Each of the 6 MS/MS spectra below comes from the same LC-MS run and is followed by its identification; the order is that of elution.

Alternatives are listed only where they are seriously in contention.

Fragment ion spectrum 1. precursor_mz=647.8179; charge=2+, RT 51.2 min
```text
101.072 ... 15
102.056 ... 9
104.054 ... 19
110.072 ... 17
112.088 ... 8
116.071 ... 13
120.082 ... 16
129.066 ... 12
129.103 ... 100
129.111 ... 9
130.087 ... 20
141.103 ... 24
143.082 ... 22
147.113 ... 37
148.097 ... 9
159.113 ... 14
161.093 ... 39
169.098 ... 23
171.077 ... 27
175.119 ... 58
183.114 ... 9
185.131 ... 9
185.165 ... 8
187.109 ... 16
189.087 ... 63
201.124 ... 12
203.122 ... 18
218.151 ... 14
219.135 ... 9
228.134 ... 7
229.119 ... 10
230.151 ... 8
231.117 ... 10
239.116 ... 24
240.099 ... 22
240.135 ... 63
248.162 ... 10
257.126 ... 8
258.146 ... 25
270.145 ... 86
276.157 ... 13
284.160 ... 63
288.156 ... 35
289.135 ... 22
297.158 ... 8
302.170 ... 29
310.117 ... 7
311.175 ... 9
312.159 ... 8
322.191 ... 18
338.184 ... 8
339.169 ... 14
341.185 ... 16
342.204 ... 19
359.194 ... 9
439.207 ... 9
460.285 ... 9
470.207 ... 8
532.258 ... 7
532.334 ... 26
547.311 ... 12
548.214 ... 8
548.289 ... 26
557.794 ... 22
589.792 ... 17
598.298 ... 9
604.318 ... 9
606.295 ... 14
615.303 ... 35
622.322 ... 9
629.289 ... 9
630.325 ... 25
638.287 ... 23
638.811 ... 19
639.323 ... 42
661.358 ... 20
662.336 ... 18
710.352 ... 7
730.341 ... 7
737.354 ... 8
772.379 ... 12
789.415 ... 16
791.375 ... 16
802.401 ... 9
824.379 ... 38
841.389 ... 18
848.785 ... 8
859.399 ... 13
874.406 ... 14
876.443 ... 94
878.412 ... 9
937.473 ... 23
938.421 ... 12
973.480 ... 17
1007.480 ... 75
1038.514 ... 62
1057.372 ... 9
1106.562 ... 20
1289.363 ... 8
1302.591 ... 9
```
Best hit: TSVMSQNSALEK
Confidence: 99%
Modifications: none | Observed mass: 1293.621 Da | Order taken from the database: T1-S2, A9-L10
Ions assigned:
imm Q: 101.072
imm E: 102.056
imm M: 104.054
y_1-H2O: 129.103
y_1-NH3: 130.087
y_1: 147.113
a_2: 161.093
b_2-H2O: 171.077
b_2: 189.087
y_2-H2O: 258.146
b_3-H2O: 270.145
y_2: 276.157
b_3: 288.156
y_4: 460.285
y_5: 547.311
p-H2O^2: 638.811
y_6: 661.358
y_7-NH3: 772.379
y_7: 789.415
y_8: 876.443
y_9: 1007.480
y_10: 1106.562

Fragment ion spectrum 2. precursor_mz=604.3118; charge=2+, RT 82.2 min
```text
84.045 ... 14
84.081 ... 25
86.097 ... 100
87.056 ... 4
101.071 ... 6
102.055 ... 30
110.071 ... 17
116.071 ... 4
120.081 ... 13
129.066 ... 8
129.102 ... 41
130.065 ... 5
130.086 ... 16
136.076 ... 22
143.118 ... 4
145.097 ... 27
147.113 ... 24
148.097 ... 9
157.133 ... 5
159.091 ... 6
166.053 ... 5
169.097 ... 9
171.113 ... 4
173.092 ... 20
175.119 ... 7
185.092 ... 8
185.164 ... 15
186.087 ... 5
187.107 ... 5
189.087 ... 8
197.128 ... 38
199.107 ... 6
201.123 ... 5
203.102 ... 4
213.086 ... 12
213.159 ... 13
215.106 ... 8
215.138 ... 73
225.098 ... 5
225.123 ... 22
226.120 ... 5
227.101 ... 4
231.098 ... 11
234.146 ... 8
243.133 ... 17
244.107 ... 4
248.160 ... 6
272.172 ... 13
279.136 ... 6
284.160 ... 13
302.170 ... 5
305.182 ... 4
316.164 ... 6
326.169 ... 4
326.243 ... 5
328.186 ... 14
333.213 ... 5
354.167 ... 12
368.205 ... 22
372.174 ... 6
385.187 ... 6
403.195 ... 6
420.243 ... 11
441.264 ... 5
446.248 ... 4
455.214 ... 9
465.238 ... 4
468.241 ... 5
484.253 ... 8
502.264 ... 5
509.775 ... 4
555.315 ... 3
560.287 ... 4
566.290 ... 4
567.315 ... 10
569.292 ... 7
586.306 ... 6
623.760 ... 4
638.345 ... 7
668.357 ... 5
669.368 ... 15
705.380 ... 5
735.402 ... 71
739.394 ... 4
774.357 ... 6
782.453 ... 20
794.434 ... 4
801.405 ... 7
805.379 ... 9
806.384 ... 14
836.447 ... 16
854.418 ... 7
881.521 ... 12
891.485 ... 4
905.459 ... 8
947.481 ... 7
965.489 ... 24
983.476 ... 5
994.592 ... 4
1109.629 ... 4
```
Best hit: EIETPAFSVSK
Confidence: 99%
Modifications: none | Observed mass: 1206.609 Da | Order taken from the database: E1-I2
Ions assigned:
imm E-H2O: 84.045
imm K-NH3: 84.081
imm L/I: 86.097
a_1: 102.055
imm F: 120.081
y_1-H2O: 129.102
y_1-NH3: 130.086
y_1: 147.113
PA internal: 169.097
TP-CO internal: 171.113
SV internal: 187.107
TP internal: 199.107
ET-CO internal: 203.102
ET-H2O internal: 213.086
a_2: 215.138
b_2-H2O: 225.123
ET internal: 231.098
y_2: 234.146
b_2: 243.133
y_5^2: 284.160
PAF internal: 316.164
y_3: 333.213
b_3-H2O: 354.167
y_7^2: 368.205
b_3: 372.174
PAFS internal: 403.195
y_4: 420.243
b_4-H2O: 455.214
PAFSV internal: 502.264
y_5: 567.315
y_6: 638.345
y_7: 735.402
y_8: 836.447
y_9-H2O: 947.481
y_9: 965.489

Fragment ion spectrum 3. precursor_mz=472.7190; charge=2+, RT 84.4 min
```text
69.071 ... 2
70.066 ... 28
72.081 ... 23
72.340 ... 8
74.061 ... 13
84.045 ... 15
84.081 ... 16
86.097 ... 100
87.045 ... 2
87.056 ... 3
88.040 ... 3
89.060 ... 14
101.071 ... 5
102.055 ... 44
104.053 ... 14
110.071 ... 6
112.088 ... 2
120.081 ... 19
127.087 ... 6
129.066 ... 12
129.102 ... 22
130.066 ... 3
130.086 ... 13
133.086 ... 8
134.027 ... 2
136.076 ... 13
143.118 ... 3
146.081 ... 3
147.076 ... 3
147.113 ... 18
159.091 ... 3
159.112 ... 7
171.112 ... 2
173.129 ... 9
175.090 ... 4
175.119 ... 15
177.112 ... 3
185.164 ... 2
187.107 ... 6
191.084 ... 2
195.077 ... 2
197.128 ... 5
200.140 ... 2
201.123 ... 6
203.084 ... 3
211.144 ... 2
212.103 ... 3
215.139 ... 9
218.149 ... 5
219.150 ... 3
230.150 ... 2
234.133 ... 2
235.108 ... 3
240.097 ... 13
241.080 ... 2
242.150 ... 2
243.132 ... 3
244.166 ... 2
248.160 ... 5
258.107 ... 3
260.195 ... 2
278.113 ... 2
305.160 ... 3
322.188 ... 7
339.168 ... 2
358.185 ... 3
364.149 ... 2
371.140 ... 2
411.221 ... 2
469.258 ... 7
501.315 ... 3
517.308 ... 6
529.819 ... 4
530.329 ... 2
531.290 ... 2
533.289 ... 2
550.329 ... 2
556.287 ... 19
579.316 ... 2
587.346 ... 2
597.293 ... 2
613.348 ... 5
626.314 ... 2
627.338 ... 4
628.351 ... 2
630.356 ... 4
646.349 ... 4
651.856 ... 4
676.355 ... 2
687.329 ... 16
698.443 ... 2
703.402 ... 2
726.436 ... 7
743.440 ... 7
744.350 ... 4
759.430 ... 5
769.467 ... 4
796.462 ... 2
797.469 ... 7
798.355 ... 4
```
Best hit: EQMSFFR
Confidence: 98%
Modifications: none | Observed mass: 943.423 Da | Order taken from the database: E1-Q2
Ions assigned:
imm E-H2O: 84.045
imm Q: 101.071
a_1: 102.055
imm M: 104.053
imm R-NH3: 112.088
imm F: 120.081
y_1: 175.119
b_2-H2O: 240.097
b_2-NH3: 241.080
b_2: 258.107
y_2-NH3: 305.160
y_2: 322.188
b_3-H2O: 371.140
y_3: 469.258
y_4: 556.287
y_5: 687.329
y_6-NH3: 798.355

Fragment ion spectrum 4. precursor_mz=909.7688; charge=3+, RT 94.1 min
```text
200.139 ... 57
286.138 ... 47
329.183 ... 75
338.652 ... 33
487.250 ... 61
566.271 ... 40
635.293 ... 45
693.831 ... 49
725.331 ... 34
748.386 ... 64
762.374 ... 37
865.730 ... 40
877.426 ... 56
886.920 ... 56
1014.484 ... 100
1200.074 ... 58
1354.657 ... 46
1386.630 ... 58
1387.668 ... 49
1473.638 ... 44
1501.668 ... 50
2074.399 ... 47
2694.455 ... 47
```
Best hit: AKETGPEIETAVDGESVHEIETTER
Confidence: 90%
Modifications: none | Observed mass: 2726.285 Da | Order taken from the database: A1-K2, T4-G5, P6-E9, T10-V12, G14-V17, E21-R25
Ions assigned:
b_2: 200.139
AVD internal: 286.138
b_3: 329.183
b_5: 487.250
y_5: 635.293
y_12^2: 693.831
y_6: 748.386
y_7: 877.426
y_16^2: 886.920
y_8: 1014.484
y_22^2: 1200.074
y_12: 1386.630
y_13: 1501.668

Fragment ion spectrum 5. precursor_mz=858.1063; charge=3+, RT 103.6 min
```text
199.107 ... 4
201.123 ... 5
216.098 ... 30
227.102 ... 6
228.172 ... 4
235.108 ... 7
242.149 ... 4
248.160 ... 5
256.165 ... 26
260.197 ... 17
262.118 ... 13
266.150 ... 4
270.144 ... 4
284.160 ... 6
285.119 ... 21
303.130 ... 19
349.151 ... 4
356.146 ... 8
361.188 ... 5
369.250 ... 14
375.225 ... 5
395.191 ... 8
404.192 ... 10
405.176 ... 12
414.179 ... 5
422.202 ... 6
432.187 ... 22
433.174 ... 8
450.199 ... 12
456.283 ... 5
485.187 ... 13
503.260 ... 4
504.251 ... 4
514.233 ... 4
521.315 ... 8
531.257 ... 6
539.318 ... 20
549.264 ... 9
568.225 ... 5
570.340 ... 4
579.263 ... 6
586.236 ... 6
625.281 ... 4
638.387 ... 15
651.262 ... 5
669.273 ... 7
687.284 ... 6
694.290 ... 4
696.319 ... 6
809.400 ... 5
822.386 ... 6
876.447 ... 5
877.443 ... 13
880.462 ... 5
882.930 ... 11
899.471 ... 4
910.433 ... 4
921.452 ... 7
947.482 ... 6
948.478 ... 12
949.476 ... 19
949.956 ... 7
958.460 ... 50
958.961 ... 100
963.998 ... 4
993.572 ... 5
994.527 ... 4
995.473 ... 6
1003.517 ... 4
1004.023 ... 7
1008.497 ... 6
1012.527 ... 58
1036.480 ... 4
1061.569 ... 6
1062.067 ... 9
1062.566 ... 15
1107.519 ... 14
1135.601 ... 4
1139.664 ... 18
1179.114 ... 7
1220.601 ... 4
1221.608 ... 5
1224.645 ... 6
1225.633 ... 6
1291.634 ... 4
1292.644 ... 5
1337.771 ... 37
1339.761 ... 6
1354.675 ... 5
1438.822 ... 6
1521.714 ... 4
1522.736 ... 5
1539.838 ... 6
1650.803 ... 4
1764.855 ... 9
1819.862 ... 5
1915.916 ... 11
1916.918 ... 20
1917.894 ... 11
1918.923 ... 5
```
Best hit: TNSFVPEEETTPTPPVKETLDIK
Confidence: 99%
Modifications: none | Observed mass: 2571.297 Da | Order taken from the database: T1-N2, E8-T10, P12-T13, P14-L20, I22-K23
Ions assigned:
b_2: 216.098
y_2: 260.197
b_3-H2O: 285.119
b_3: 303.130
NSF internal: 349.151
PEE internal: 356.146
y_3: 375.225
a_4: 422.202
b_4-H2O: 432.187
b_4-NH3: 433.174
b_4: 450.199
PEEE internal: 485.187
b_5-H2O: 531.257
b_5: 549.264
y_10^2: 570.340
PEEET internal: 586.236
PEEETT internal: 687.284
y_16^2: 899.471
y_17^2: 963.998
y_18-H2O^2: 1003.517
y_18-NH3^2: 1004.023
y_18^2: 1012.527
y_19^2: 1062.067
y_19^2 isotope: 1062.566
y_20^2: 1135.601
y_10: 1139.664
y_21^2: 1179.114
y_12: 1337.771
y_13: 1438.822

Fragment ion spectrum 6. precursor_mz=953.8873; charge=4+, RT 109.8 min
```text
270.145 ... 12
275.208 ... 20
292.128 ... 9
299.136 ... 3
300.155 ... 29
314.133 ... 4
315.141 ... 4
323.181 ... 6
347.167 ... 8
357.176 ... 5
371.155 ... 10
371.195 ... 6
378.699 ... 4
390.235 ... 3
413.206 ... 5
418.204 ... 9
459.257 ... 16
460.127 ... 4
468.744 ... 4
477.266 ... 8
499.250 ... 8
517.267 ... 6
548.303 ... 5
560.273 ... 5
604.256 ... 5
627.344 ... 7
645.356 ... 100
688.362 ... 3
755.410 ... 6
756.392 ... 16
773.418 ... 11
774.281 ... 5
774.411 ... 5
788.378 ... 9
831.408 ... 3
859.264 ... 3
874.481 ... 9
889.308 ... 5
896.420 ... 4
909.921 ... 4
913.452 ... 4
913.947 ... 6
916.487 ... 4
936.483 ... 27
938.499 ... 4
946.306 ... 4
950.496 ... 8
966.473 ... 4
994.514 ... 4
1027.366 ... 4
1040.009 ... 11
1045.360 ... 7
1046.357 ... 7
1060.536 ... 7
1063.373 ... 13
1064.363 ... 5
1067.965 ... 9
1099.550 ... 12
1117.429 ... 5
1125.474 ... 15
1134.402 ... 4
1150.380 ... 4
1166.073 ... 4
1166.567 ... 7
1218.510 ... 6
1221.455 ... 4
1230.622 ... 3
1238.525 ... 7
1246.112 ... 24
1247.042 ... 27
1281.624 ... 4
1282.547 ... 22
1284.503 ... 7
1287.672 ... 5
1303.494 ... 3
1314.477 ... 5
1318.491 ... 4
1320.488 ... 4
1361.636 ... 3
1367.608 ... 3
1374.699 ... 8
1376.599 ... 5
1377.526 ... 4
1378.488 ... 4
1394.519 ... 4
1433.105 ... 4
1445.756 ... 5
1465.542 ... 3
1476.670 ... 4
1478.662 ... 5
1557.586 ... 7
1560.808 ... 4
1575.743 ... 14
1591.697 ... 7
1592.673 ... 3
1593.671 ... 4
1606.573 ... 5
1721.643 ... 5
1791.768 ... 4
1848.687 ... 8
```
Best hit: VSTSNDDDDGGWAGWDDNDAKDDDFYYQPASDKK
Confidence: 99%
Modifications: none | Observed mass: 3811.520 Da | Order taken from the database: V1-D6, D7-G11, D17-K21, D24-F25
Ions assigned:
b_3-H2O: 270.145
y_2: 275.208
YQ internal: 292.128
y_6^2: 323.181
b_4-H2O: 357.176
PASD internal: 371.155
y_7-NH3^2: 378.699
y_3: 390.235
y_4-H2O: 459.257
y_8^2: 468.744
y_4: 477.266
PASDK internal: 499.250
y_5: 548.303
b_6: 604.256
y_6-H2O: 627.344
y_6: 645.356
y_7-H2O: 755.410
y_7-NH3: 756.392
y_7: 773.418
y_8: 936.483
b_11-H2O: 1045.360
b_11-NH3: 1046.357
b_11: 1063.373
y_18^2: 1067.965
y_9: 1099.550
y_19^2: 1125.474
y_20^2: 1218.510
y_21-NH3^2: 1238.525
y_21^2: 1247.042
y_22^2: 1282.547
b_13-NH3: 1303.494
b_13: 1320.488
y_11: 1361.636
b_14: 1377.526
y_12: 1476.670
y_13: 1591.697
Likely also present: DLAAPTDVFIDKPPTGESSTMSAAPGTGK, 3+, precursor 954.47. Ions: b_3 300.155, b_4 371.195, y_8 688.362, y_17 1575.743

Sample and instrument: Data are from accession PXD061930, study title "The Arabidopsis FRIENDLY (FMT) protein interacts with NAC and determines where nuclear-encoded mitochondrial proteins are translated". Sample organism: Arabidopsis thaliana. Proteins were proteolysed with trypsin. Acquisition instrument: Q Exactive Plus.